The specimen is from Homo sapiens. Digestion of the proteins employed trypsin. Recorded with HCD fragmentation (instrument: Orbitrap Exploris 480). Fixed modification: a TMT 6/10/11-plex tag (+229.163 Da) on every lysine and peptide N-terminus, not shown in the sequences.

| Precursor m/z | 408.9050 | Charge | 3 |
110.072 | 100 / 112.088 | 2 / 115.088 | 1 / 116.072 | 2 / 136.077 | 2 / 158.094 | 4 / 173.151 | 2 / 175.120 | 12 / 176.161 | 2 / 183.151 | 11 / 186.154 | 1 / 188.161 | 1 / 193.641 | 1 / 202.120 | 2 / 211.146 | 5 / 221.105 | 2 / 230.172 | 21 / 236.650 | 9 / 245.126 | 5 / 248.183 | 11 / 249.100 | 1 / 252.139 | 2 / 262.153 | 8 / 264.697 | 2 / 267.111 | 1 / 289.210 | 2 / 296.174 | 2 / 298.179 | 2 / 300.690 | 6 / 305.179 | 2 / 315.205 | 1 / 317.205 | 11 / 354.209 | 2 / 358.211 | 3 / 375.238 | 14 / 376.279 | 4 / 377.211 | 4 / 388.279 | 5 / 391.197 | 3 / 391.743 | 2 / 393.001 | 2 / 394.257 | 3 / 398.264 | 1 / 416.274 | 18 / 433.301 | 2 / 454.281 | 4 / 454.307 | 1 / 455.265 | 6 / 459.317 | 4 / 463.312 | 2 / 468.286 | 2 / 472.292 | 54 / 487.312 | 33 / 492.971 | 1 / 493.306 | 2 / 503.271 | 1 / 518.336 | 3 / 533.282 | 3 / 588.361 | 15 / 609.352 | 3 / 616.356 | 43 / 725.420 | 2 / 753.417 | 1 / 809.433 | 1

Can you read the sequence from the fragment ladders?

For the precursor at m/z 408.9050 in charge state 3+, the neutral mass is 1223.693 Da.

y ladder, starting at 19.018 for water plus a proton, read from the C-terminus:
y1 175.120: +156.102 = R
y2 262.153: +87.033 = S
y3 375.238: +113.085 = L/I
y4 472.292: +97.054 = P
y5 609.352: +137.060 = H
y7 809.433: +200.081 = a gap that may be A + E, or C + P (this step gives no order)
Remaining mass between the last y ion and MH+: 415.27 = a gap that may be S + V, after taking off the terminal +229.16 (this step gives no order)

b series from the N-terminal end, starting value H+ (1.007):
b1 317.205: +316.198 = S with the terminal +229.16
b2 416.274: +99.069 = V
b3 487.312: +71.038 = A
b4 616.356: +129.044 = E
b5 753.417: +137.061 = H

The matched sequence, SVAEHPLSR, has a theoretical mass of 1223.683 Da. The mass differences alone cannot distinguish L from I.

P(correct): 0.99
Fragment annotation: 110.072 imm. H, 112.088 imm. R-NH3, 158.094 y1-NH3, 175.120 y1, 183.151 internal PL-CO, 211.146 internal PL, 230.172 tag ion, 236.650 y4++, 245.126 y2-NH3, 249.100 internal EH-H2O, 262.153 y2, 267.111 internal EH, 289.210 a1, 296.174 y5-H2O++, 298.179 internal PLS, 305.179 y5++, 317.205 b1, 358.211 y3-NH3, 375.238 y3, 377.211 b5++, 388.279 a2, 398.264 b2-H2O, 416.274 b2, 454.281 y4-H2O, 455.265 y4-NH3, 459.317 a3, 472.292 y4, 487.312 b3, 588.361 a4, 609.352 y5, 616.356 b4, 725.420 a5, 753.417 b5, 809.433 y7